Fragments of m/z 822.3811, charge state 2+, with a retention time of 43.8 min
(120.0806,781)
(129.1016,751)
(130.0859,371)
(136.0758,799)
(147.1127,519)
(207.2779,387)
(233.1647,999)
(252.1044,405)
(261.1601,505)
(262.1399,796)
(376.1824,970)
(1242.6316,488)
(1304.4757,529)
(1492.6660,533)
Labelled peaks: 147.1127: y1, 261.1601: y2, 376.1824: y3, 252.1044: b2, 129.1016: y1-H2O, 130.0859: y1-NH3
Top hit: NHEEESVKDSLDNK (prob. 70%); or other (prob. 30%)
Precursor neutral mass: 1642.748 Da

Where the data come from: Digest: trypsin. Precursors were fragmented using HCD.